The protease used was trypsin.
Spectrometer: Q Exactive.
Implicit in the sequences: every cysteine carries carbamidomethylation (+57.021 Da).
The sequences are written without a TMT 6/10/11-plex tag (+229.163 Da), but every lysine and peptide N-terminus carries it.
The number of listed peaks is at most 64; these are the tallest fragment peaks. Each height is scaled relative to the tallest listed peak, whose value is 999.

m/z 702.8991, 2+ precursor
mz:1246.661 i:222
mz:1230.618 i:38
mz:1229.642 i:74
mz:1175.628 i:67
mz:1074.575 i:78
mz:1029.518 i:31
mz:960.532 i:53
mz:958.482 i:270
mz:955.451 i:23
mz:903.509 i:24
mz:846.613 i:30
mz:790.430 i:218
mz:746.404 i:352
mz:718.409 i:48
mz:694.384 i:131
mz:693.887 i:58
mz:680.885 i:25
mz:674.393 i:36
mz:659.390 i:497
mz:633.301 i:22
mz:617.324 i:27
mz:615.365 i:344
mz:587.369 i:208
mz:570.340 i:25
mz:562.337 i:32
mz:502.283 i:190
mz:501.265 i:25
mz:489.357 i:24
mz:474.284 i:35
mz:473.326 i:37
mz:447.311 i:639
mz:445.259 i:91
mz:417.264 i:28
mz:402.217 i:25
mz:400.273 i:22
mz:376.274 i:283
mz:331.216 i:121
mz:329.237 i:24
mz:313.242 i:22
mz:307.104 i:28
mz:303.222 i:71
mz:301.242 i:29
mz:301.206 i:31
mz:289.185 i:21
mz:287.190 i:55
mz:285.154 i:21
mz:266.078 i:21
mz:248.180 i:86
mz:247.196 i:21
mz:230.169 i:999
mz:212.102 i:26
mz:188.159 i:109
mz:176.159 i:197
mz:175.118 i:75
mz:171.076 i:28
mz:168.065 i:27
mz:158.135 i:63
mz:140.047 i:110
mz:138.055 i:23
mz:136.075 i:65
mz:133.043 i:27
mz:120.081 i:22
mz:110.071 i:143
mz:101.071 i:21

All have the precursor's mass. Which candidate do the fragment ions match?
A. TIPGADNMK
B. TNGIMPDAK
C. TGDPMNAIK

B (TNGIMPDAK). The counts of b and y ions that match are 4 for A, 15 for B and 5 for C.

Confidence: confident, 99%
Annotation:
| m/z | ion |
|---|---|
| 230.169 | whole tag |
| 447.311 | y2 |
| 659.390 | y4 |
| 746.404 | b5 |
| 615.365 | b4 |
| 376.274 | y1 |
| 958.482 | b7 |
| 790.430 | y5 |
| 587.369 | a4 |
| 502.283 | b3 |
| 694.384 | p-17^2 |
| 331.216 | b1 |
| 445.259 | b2 |
| 1074.575 | y8 |
| 303.222 | a1 |
| 693.887 | p-18^2 |
| 960.532 | y7 |
| 718.409 | a5 |
| 474.284 | a3 |
| 562.337 | y3 |
| 1029.518 | b8 |
| 417.264 | a2 |
| 903.509 | y6 |
| 285.154 | int. NGI |